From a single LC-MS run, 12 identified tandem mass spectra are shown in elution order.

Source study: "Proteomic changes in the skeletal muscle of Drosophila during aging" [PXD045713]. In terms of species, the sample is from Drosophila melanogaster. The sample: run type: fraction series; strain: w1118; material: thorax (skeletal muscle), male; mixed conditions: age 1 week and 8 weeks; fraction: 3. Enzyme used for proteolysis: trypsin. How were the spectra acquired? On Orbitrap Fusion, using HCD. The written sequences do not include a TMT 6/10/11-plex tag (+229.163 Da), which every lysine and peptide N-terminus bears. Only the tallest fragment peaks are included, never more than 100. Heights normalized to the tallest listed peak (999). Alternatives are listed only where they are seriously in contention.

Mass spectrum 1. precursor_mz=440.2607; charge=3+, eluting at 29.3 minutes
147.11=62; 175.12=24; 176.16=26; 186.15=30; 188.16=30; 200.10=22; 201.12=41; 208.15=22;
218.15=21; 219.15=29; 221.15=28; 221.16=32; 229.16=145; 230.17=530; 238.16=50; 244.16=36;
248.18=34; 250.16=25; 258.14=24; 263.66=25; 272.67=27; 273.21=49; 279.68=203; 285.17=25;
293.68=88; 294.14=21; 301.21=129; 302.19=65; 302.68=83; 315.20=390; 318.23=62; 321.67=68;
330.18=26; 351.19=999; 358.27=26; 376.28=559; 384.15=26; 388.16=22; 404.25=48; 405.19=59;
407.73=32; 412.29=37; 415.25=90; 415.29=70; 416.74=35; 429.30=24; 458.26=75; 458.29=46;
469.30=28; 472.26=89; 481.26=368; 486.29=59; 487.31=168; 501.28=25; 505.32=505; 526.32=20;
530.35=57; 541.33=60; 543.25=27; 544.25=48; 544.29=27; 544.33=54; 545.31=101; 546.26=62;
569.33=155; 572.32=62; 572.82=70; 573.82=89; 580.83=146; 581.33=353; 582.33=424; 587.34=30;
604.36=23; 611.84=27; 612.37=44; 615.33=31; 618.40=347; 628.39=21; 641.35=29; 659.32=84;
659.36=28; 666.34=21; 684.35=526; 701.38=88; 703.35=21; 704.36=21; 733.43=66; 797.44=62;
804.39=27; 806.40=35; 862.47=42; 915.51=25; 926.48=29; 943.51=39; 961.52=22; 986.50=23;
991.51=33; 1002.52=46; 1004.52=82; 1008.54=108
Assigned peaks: y1 at 376.28 | y2 at 505.32 | y3 at 618.40 | y4 at 733.43 | y5 at 862.47 | b1 at 301.21 | b2++ at 229.16 | b3++ at 293.68 | b4 at 701.38 | b4++ at 351.19 | b5++ at 407.73 | b6 at 943.51 | b6++ at 472.26 | y1-H2O at 358.27 | y2-H2O at 487.31 | y2-H2O++ at 244.16 | y6-NH3++ at 501.28 | b3-NH3 at 569.33 | b3-NH3++ at 285.17 | b4-NH3 at 684.35 | b5-NH3 at 797.44 | b6-NH3 at 926.48 | a1 at 273.21 | a6 at 915.51 | tag ion at 230.17
Likeliest peptide: AREDLEK
How sure: 0.99
Lower-ranked matches: none in contention

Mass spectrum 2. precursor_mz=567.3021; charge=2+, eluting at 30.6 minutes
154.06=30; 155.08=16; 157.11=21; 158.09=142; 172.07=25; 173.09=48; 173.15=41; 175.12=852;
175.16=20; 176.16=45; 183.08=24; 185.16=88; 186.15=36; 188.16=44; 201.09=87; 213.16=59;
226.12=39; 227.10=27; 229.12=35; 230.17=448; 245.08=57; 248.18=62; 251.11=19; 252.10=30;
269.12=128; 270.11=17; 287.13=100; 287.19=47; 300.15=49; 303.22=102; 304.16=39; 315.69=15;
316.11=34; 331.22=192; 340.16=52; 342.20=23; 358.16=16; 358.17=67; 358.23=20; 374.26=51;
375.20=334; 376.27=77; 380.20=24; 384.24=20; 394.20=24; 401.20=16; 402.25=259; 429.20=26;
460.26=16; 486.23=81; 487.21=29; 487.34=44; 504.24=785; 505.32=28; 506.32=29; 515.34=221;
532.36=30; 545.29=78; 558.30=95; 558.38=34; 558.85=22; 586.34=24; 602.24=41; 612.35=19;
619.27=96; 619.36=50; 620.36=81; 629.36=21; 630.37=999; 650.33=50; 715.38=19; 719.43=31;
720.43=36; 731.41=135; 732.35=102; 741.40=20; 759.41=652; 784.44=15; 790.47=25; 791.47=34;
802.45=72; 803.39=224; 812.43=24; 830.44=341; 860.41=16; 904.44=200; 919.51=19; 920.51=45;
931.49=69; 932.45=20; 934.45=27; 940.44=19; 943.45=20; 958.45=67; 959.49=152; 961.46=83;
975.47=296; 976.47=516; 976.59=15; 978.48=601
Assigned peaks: y1 at 175.12 | y2 at 304.16 | y3 at 375.20 | y4 at 504.24 | y5 at 619.27 | y6 at 732.35 | y7 at 803.39 | b1 at 331.22 | b2 at 402.25 | b3 at 515.34 | b4 at 630.37 | b5 at 759.41 | b6 at 830.44 | b7 at 959.49 | y1-H2O at 157.11 | y1-NH3 at 158.09 | y2-NH3 at 287.13 | y3-NH3 at 358.17 | y4-H2O at 486.23 | y4-NH3 at 487.21 | y5-NH3 at 602.24 | b2-H2O at 384.24 | b4-H2O at 612.35 | b5-H2O at 741.40 | b6-H2O at 812.43 | a1 at 303.22 | a2 at 374.26 | a3 at 487.34 | a5 at 731.41 | a6 at 802.45 | a7 at 931.49 | parent-H2O++ at 558.30 | int EA-CO at 173.09 | int EA-H2O at 183.08 | int EA at 201.09 | int LD at 229.12 | int DE at 245.08 | int ALD at 300.15 | int DEA at 316.11 | int LDE at 358.16 | int ALDE at 429.20 | tag ion at 230.17
Likeliest peptide: TALDEAER
How sure: 0.99
Lower-ranked matches: none in contention

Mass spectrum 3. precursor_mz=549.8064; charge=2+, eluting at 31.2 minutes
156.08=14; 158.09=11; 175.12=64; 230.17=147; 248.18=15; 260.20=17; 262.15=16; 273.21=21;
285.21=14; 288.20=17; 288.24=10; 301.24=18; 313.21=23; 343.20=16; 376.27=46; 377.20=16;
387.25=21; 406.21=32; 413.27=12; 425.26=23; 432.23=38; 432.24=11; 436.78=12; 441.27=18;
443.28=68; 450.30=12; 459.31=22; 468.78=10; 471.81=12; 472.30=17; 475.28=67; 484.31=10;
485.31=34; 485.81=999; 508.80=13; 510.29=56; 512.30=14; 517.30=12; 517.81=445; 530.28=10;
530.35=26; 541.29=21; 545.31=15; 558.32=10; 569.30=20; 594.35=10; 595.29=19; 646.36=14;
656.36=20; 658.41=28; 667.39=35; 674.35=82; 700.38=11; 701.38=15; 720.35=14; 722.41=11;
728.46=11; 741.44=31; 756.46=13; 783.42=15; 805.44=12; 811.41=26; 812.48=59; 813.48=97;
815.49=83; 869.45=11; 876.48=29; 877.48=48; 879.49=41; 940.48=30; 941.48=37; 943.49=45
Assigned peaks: y1 at 175.12 | y2 at 288.20 | y3 at 425.26 | y5 at 667.39 | b2 at 432.23 | b3 at 545.31 | b4 at 674.35 | b5 at 811.41 | b5++ at 406.21 | y1-NH3 at 158.09 | a4 at 646.36 | a5 at 783.42 | parent-NH3++ at 541.29 | tag ion at 230.17
Likeliest peptide: SDLEHLR
How sure: 0.90
Lower-ranked matches: none in contention

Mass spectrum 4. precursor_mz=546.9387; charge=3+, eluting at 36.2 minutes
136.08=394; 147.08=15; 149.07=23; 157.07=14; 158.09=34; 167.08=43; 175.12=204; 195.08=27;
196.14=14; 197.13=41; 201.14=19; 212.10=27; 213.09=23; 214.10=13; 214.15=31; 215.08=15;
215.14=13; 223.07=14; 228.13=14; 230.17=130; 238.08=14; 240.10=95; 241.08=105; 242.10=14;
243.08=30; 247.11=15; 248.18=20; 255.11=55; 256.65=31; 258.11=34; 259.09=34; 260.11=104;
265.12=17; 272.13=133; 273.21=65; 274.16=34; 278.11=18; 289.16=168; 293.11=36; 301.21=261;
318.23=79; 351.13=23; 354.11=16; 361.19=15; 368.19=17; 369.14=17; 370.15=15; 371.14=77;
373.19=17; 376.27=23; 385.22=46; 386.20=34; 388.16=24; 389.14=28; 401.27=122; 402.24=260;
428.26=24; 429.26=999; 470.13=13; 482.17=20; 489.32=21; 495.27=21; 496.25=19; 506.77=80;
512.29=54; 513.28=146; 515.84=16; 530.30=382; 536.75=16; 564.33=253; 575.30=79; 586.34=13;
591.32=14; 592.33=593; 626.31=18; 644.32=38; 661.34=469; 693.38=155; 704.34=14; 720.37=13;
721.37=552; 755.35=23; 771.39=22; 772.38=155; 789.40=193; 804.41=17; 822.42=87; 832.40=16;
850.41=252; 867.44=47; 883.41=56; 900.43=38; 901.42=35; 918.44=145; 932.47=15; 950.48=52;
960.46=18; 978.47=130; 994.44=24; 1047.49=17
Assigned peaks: y1 at 175.12 | y2 at 289.16 | y3 at 402.24 | y4 at 530.30 | y5 at 661.34 | y6 at 789.40 | y7 at 918.44 | y8 at 1047.49 | b1 at 301.21 | b2 at 429.26 | b3 at 592.33 | b4 at 721.37 | b5 at 850.41 | b6 at 978.47 | y1-NH3 at 158.09 | y2-NH3 at 272.13 | y3-NH3 at 385.22 | y4-H2O at 512.29 | y4-NH3 at 513.28 | y5-NH3 at 644.32 | y6-NH3 at 772.38 | y7-H2O at 900.43 | y7-NH3 at 901.42 | b3-NH3 at 575.30 | b4-NH3 at 704.34 | b5-H2O at 832.40 | b6-H2O at 960.46 | a1 at 273.21 | a2 at 401.27 | a3 at 564.33 | a4 at 693.38 | a5 at 822.42 | a6 at 950.48 | int IN at 228.13 | int EQ-H2O at 240.10 | int EE-H2O at 241.08 | int EQ at 258.11 | int EE at 259.09 | int QM at 260.11 | int YE-CO at 265.12 | int YE at 293.11 | int EQM-H2O at 371.14 | int MQI at 373.19 | int QMQ at 388.16 | int EQM at 389.14 | imm. Y at 136.08 | tag ion at 230.17
Likeliest peptide: AQYEEQMQINR
How sure: 0.99
Lower-ranked matches: none in contention

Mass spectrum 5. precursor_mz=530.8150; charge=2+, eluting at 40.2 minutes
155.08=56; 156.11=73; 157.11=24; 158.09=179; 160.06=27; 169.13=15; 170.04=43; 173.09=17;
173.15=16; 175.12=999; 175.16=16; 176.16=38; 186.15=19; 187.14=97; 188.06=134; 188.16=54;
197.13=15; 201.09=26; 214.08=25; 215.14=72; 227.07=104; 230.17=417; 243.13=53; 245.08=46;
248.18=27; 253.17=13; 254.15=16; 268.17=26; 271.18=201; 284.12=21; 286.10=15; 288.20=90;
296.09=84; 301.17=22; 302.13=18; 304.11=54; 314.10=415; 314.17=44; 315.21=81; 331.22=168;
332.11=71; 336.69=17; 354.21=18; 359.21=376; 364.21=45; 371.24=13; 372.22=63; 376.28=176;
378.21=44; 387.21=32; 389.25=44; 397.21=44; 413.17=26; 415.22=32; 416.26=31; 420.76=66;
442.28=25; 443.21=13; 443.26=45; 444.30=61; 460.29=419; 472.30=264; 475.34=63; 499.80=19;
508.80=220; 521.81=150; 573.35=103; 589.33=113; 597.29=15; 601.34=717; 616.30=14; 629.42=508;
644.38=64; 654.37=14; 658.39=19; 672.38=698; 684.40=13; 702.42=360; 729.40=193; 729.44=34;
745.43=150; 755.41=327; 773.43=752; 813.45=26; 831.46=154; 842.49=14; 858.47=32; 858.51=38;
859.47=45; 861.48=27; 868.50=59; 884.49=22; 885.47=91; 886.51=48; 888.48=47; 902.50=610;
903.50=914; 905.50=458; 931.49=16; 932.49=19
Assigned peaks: y1 at 175.12 | y2 at 288.20 | y3 at 389.25 | y4 at 460.29 | y5 at 589.33 | y6 at 702.42 | b1 at 359.21 | b2 at 472.30 | b3 at 601.34 | b4 at 672.38 | b5 at 773.43 | b6 at 886.51 | y1-H2O at 157.11 | y1-NH3 at 158.09 | y2-NH3 at 271.18 | y3-H2O at 371.24 | y3-NH3 at 372.22 | y4-H2O at 442.28 | y4-NH3 at 443.26 | y6-H2O at 684.40 | b4-H2O at 654.37 | b5-H2O at 755.41 | b6-H2O at 868.50 | a1 at 331.22 | a2 at 444.30 | a3 at 573.35 | a4 at 644.38 | a5 at 745.43 | a6 at 858.51 | parent-H2O++ at 521.81 | int AT-H2O at 155.08 | int AT at 173.09 | int TI-CO at 187.14 | int TI-H2O at 197.13 | int EA at 201.09 | int TI at 215.14 | int LE at 243.13 | int EAT-H2O at 284.12 | int EAT at 302.13 | int LEA at 314.17 | int LEAT at 415.22 | tag ion at 230.17
Likeliest peptide: ELEATIR
How sure: 0.99
Lower-ranked matches: none in contention

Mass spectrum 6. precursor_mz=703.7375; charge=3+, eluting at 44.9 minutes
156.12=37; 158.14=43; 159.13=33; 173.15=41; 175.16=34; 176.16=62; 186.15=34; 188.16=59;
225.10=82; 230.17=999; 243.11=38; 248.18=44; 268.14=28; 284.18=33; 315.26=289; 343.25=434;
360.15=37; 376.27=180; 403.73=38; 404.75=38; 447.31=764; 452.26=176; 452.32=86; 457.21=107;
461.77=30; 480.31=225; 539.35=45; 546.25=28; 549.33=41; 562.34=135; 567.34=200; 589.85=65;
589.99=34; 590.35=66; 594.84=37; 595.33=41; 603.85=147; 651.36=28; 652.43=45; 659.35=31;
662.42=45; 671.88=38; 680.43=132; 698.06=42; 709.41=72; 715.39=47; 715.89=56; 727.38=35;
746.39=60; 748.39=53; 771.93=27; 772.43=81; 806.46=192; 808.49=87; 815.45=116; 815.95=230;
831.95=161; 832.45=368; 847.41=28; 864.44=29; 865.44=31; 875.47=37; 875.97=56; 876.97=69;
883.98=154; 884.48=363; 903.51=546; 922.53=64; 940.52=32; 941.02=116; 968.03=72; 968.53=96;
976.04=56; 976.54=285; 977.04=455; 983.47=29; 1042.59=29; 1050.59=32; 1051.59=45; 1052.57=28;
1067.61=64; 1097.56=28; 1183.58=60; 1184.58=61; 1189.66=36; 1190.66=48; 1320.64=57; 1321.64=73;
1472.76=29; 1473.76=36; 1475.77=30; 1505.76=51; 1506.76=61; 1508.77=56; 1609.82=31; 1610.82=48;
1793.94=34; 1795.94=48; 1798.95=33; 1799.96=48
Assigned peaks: y1 at 376.27 | y2 at 447.31 | y3 at 562.34 | y4 at 709.41 | y5 at 806.46 | y5++ at 403.73 | y6 at 903.51 | y6++ at 452.26 | y9++ at 651.36 | y10++ at 715.39 | y11++ at 771.93 | y12++ at 815.45 | y13++ at 883.98 | b1 at 343.25 | b2 at 480.31 | b3 at 567.34 | b3++ at 284.18 | b4 at 680.43 | b5 at 808.49 | b5++ at 404.75 | b6 at 922.53 | b6++ at 461.77 | b7 at 1050.59 | b8++ at 603.85 | b12++ at 831.95 | y7-NH3 at 1042.59 | b3-H2O at 549.33 | b4-H2O at 662.42 | b8-NH3 at 1189.66 | b8-H2O++ at 594.84 | b8-NH3++ at 595.33 | a1 at 315.26 | a2 at 452.32 | a3 at 539.35 | a4 at 652.43 | parent-NH3+++ at 698.06 | int HS at 225.10 | int QN at 243.11 | int PFD at 360.15 | int PPFD at 457.21 | tag ion at 230.17 | y10++ isotope at 715.89 | b8-NH3 isotope at 1190.66
Likeliest peptide: LHSIQNQRPPFDAK
How sure: 0.99
Lower-ranked matches: none in contention

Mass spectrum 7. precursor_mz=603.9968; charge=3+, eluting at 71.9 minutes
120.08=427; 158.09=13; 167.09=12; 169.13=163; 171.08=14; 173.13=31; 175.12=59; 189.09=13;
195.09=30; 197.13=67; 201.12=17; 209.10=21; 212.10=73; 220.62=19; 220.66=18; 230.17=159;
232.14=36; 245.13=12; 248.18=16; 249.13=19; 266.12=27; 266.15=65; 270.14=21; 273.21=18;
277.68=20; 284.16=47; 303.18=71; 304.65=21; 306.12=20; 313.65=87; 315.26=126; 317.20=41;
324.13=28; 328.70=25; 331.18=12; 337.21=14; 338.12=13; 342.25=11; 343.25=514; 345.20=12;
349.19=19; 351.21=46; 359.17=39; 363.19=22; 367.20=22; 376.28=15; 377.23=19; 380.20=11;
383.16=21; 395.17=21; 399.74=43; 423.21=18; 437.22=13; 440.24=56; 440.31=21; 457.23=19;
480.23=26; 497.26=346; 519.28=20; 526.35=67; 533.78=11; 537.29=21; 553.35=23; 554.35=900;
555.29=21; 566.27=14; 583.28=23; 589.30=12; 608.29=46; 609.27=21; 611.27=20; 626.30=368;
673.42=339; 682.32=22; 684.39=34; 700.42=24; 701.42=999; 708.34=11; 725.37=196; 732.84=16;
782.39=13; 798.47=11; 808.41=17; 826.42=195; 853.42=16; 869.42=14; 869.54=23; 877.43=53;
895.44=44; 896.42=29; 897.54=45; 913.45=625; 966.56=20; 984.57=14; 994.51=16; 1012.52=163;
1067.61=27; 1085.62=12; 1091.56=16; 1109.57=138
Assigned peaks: y1 at 175.12 | y2 at 232.14 | y3 at 303.18 | y4 at 440.24 | y4++ at 220.62 | y5 at 497.26 | y5++ at 249.13 | y6 at 626.30 | y6++ at 313.65 | y7 at 725.37 | y7++ at 363.19 | y8 at 826.42 | y9 at 913.45 | y9++ at 457.23 | y10 at 1012.52 | y11 at 1109.57 | y11++ at 555.29 | b1 at 343.25 | b2 at 440.31 | b3 at 554.35 | b4 at 701.42 | b5 at 798.47 | b6 at 897.54 | b7 at 984.57 | b8 at 1085.62 | y1-NH3 at 158.09 | y4-NH3 at 423.21 | y5-NH3 at 480.23 | y6-H2O at 608.29 | y6-NH3 at 609.27 | y6-H2O++ at 304.65 | y7-NH3 at 708.34 | y8-H2O at 808.41 | y9-H2O at 895.44 | y9-NH3 at 896.42 | y10-H2O at 994.51 | y11-H2O at 1091.56 | b4-NH3 at 684.39 | b7-H2O at 966.56 | b8-H2O at 1067.61 | a1 at 315.26 | a3 at 526.35 | a4 at 673.42 | a6 at 869.54 | int GH-CO at 167.09 | int PV-CO at 169.13 | int ST-H2O at 171.08 | int TV-CO at 173.13 | int ST at 189.09 | int GH at 195.09 | int PV at 197.13 | int TV at 201.12 | int HA at 209.10 | int PN at 212.10 | int FP at 245.13 | int GHA at 266.12 | int PVS-H2O at 266.15 | int PVS at 284.16 | int EGH-H2O at 306.12 | int EGH at 324.13 | int PNF at 359.17 | int EGHA at 395.17 | imm. F at 120.08 | tag ion at 230.17
Likeliest peptide: IPNFPVSTVEGHAGR
How sure: 0.99
Lower-ranked matches: none in contention

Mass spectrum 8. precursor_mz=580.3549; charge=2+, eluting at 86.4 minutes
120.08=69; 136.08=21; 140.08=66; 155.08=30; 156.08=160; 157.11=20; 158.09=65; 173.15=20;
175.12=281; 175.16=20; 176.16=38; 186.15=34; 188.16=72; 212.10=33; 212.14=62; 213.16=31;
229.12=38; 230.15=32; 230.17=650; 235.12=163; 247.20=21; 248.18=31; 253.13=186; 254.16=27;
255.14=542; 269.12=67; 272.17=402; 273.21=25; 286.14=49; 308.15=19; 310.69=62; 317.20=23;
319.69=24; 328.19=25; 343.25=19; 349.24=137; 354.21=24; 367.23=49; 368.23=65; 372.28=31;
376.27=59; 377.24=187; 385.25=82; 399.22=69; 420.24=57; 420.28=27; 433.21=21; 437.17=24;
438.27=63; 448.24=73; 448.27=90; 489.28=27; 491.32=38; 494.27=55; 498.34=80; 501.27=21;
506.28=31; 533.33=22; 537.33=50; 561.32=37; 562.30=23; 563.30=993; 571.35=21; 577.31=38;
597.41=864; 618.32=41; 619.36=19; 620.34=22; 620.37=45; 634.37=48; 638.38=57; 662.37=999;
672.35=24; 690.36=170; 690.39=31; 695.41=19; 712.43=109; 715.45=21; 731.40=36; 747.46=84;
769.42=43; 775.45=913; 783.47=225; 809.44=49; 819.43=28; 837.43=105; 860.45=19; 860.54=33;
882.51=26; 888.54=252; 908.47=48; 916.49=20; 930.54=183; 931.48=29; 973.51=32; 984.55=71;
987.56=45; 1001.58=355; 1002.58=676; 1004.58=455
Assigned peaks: y1 at 175.12 | y2 at 272.17 | y3 at 385.25 | y4 at 498.34 | y5 at 597.41 | y6 at 712.43 | y7 at 783.47 | b1 at 377.24 | b2 at 448.27 | b3 at 563.30 | b4 at 662.37 | b5 at 775.45 | b6 at 888.54 | y1-H2O at 157.11 | y1-NH3 at 158.09 | y2-H2O at 254.16 | y2-NH3 at 255.14 | y3-NH3 at 368.23 | y6-NH3 at 695.41 | a1 at 349.24 | a2 at 420.28 | a4 at 634.37 | a5 at 747.46 | a6 at 860.54 | parent-H2O++ at 571.35 | int VI at 213.16 | int ADV at 286.14 | int DVI at 328.19 | int ADVI at 399.22 | imm. F at 120.08 | tag ion at 230.17
Likeliest peptide: FADVIIPR
How sure: 0.99
Lower-ranked matches: none in contention

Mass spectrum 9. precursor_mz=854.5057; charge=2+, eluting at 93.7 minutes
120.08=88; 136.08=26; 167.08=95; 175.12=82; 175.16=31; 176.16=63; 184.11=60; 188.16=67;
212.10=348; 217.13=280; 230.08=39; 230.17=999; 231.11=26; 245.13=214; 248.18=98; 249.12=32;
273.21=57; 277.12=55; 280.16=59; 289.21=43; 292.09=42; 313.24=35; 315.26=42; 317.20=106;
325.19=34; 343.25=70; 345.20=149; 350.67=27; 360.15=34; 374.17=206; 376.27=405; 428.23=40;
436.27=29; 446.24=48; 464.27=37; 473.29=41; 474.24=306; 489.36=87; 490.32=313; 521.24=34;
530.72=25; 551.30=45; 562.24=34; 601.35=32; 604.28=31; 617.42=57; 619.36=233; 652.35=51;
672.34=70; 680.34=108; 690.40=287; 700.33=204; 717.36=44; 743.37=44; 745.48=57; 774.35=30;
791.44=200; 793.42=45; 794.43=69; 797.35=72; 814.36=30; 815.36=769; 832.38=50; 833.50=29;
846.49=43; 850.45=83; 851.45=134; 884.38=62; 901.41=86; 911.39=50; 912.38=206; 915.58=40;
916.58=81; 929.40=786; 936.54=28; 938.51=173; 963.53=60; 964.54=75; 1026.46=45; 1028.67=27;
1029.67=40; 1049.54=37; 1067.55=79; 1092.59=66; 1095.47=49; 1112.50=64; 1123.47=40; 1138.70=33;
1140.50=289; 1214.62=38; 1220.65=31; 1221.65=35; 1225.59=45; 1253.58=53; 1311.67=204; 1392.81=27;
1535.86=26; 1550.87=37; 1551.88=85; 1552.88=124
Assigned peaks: y1 at 376.27 | y2 at 489.36 | y3 at 617.42 | y4 at 745.48 | y6 at 915.58 | y7 at 1028.67 | b1 at 317.20 | b2 at 464.27 | b3 at 551.30 | b4 at 680.34 | b5 at 793.42 | b6 at 850.45 | b7 at 963.53 | a1 at 289.21 | a2 at 436.27 | a4 at 652.35 | imm. F at 120.08 | tag ion at 230.17
Likeliest peptide: SFSELGLQQLK
How sure: 0.90
Lower-ranked matches: none in contention

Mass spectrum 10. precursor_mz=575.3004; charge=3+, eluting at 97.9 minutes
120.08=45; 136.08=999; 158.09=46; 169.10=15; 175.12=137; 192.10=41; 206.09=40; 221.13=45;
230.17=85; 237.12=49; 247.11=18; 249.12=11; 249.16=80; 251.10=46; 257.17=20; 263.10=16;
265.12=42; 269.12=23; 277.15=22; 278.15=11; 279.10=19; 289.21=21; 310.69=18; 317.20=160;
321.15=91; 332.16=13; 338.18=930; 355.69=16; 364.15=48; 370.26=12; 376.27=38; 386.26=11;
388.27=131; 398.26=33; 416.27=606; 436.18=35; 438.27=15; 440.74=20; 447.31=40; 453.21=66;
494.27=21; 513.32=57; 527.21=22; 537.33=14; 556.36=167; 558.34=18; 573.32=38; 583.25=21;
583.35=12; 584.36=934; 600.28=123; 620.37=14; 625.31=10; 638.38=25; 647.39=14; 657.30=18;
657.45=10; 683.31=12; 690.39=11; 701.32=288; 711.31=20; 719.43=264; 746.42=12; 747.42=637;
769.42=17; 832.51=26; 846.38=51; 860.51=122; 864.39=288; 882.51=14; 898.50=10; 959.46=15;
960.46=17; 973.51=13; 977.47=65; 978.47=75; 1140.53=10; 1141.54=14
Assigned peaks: y1 at 175.12 | y2 at 338.18 | y3 at 453.21 | y4 at 600.28 | y5 at 701.32 | y6 at 864.39 | y7 at 977.47 | y8 at 1140.53 | b1 at 317.20 | b2 at 416.27 | b3 at 513.32 | b4 at 584.36 | b5 at 747.42 | b6 at 860.51 | y1-NH3 at 158.09 | y2-NH3 at 321.15 | y3-NH3 at 436.18 | y4-NH3 at 583.25 | y5-H2O at 683.31 | y6-H2O at 846.38 | y7-H2O at 959.46 | b2-H2O at 398.26 | a1 at 289.21 | a2 at 388.27 | a4 at 556.36 | a5 at 719.43 | a6 at 832.51 | int PA at 169.10 | int TF-CO at 221.13 | int YT-CO at 237.12 | int YT-H2O at 247.11 | int TF at 249.12 | int YL-CO at 249.16 | int DY-CO at 251.10 | int FD at 263.10 | int YT at 265.12 | int YL at 277.15 | int DY at 279.10 | int PAY at 332.16 | int TFD at 364.15 | int YTFD at 527.21 | imm. F at 120.08 | imm. Y at 136.08 | tag ion at 230.17 | y7-H2O isotope at 960.46 | y7 isotope at 978.47 | y8 isotope at 1141.54
Likeliest peptide: SVPAYLYTFDYR
How sure: 0.99
Lower-ranked matches: none in contention

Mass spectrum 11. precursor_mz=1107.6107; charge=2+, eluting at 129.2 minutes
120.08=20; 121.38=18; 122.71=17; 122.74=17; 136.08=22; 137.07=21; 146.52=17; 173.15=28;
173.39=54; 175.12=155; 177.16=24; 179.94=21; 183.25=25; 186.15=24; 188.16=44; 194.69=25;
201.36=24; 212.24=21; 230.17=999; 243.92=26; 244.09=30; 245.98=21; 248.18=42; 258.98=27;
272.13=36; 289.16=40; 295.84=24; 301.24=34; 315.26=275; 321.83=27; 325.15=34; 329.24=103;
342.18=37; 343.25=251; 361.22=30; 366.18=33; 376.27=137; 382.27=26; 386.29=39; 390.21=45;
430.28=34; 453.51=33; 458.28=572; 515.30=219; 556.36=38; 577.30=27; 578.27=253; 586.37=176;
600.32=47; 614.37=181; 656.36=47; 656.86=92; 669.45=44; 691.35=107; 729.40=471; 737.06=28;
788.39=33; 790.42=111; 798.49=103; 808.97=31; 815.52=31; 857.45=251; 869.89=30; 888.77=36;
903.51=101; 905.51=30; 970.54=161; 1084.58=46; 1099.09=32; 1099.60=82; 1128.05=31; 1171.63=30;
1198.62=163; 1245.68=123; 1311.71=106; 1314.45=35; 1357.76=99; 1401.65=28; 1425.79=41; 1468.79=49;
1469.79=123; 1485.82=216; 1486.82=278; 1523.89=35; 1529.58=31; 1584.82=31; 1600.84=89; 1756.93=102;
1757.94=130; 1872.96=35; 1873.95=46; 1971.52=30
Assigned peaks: y1 at 175.12 | y2 at 289.16 | y3 at 390.21 | y5 at 578.27 | y6 at 691.35 | y7 at 790.42 | y8 at 903.51 | y12 at 1357.76 | y13 at 1485.82 | y14 at 1600.84 | y16 at 1756.93 | b1 at 343.25 | b2 at 458.28 | b3 at 515.30 | b4 at 614.37 | b5 at 729.40 | b6 at 857.45 | b7 at 970.54 | b8 at 1084.58 | b9 at 1198.62 | b10 at 1311.71 | y2-NH3 at 272.13 | y13-NH3 at 1468.79 | a1 at 315.26 | a2 at 430.28 | a4 at 586.37 | parent-NH3++ at 1099.09 | int DQ at 244.09 | int LNN at 342.18 | tag ion at 230.17 | parent-NH3++ isotope at 1099.60 | y13 isotope at 1486.82 | y16 isotope at 1757.94
Likeliest peptide: IDGVDQLNNILVIGMTNR
How sure: 0.99
Lower-ranked matches: none in contention

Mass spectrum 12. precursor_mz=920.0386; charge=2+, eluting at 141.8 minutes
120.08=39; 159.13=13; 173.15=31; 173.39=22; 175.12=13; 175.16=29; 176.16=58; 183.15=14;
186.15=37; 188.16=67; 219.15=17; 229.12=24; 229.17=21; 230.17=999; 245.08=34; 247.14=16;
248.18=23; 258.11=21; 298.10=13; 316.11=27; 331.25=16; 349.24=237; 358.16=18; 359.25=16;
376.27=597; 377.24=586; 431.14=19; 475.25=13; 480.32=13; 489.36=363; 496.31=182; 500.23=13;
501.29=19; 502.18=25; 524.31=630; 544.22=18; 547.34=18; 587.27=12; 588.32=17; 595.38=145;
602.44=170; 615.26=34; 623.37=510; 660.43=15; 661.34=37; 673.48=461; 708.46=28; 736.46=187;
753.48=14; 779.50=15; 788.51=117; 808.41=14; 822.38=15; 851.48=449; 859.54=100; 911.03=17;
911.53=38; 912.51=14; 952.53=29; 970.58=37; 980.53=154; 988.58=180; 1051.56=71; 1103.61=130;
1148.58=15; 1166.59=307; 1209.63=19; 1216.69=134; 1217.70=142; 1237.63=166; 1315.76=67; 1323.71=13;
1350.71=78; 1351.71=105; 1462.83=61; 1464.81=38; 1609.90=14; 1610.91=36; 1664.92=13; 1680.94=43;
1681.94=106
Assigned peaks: y1 at 376.27 | y2 at 489.36 | y3 at 602.44 | y4 at 673.48 | y5 at 788.51 | y6 at 859.54 | y7 at 988.58 | y8 at 1103.61 | y9 at 1216.69 | y10 at 1315.76 | y11 at 1462.83 | b1 at 377.24 | b2 at 524.31 | b3 at 623.37 | b4 at 736.46 | b5 at 851.48 | b6 at 980.53 | b7 at 1051.56 | b8 at 1166.59 | b9 at 1237.63 | b10 at 1350.71 | y1-NH3 at 359.25 | y7-H2O at 970.58 | b8-H2O at 1148.58 | a1 at 349.24 | a2 at 496.31 | a3 at 595.38 | a4 at 708.46 | a6 at 952.53 | a9 at 1209.63 | parent-H2O++ at 911.03 | int FV-CO at 219.15 | int LD at 229.12 | int DE at 245.08 | int FV at 247.14 | int ADA at 258.11 | int DEA-H2O at 298.10 | int DEA at 316.11 | int LDE at 358.16 | int DEAD at 431.14 | int FVLD at 475.25 | imm. F at 120.08 | tag ion at 230.17 | y9 isotope at 1217.70 | b10 isotope at 1351.71
Likeliest peptide: FFVLDEADALLK
How sure: 0.99
Lower-ranked matches: none in contention